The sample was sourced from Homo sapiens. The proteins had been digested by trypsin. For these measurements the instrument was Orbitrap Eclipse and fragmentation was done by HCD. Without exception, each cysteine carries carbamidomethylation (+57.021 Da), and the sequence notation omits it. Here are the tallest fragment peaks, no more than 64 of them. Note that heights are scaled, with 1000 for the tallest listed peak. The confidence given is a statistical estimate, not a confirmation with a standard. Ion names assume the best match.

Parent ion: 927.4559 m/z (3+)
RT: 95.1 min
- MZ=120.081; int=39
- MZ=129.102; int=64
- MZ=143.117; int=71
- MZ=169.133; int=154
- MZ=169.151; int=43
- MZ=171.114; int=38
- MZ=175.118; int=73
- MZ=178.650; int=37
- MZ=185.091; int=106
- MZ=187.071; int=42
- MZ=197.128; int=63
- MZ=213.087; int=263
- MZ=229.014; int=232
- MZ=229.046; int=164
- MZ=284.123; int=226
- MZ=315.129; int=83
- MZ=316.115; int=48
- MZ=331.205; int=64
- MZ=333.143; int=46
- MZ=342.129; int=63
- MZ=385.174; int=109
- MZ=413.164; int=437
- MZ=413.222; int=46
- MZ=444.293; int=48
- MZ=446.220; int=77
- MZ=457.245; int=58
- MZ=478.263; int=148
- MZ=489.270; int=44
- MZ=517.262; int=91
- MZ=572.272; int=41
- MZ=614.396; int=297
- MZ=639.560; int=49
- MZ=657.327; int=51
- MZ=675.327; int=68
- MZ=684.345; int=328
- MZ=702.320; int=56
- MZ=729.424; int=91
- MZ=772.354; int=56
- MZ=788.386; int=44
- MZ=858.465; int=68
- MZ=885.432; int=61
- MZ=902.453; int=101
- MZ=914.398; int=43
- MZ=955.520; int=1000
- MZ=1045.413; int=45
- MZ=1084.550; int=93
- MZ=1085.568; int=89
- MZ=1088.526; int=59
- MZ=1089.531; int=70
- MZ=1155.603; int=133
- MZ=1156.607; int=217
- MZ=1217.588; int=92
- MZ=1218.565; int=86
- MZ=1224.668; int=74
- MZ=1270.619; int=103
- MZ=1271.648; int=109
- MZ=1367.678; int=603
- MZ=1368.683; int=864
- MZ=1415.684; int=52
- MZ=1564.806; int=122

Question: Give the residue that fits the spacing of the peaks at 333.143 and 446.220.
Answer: The gap equals 113.077 and corresponds to leucine or isoleucine (L/I), which has a residue mass of 113.084.

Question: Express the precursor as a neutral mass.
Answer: Subtract 1.00728 from the m/z and multiply the result by 3: 2779.346 Da.

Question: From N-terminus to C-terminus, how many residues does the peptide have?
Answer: Residue count: 28.

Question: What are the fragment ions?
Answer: y1+ at 175.12, y3+ at 331.21, y4+ at 444.29, y6+ at 614.40, y7+ at 729.42, y8+ at 858.47, y9+ at 955.52, y9++ at 478.26, y10+ at 1084.55, y11+ at 1155.60, y12+ at 1270.62, y13+ at 1367.68, y13++ at 684.35, b4+ at 333.14, b5+ at 446.22, b6+ at 517.26, b8+ at 675.33, b10+ at 902.45, b12+ at 1088.53, b4-H2O+ at 315.13, b8-H2O+ at 657.33, b9-NH3+ at 772.35, b10-NH3+ at 885.43, internal GL-CO at 143.12, internal PV-CO at 169.13, internal GL at 171.11, internal PD-CO at 185.09, internal AD at 187.07, internal PV at 197.13, internal PD at 213.09, internal PDA at 284.12, internal ADE at 316.12, internal DEP at 342.13, internal ADEP at 413.16, b12+ isotope at 1089.53, y13+ isotope at 1368.68

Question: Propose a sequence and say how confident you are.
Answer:
1. SSSALASANLADEPVPDAEPEDGLLGVR [0.99]

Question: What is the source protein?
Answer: Caskin-1 (CASKIN1, Q8WXD9), residues 953 to 980.

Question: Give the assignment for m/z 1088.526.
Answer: The ion at m/z 1088.526 is b12+, corresponding to the first 12 residues (SSSALASANLAD), charge 1+.

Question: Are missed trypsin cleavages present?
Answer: None.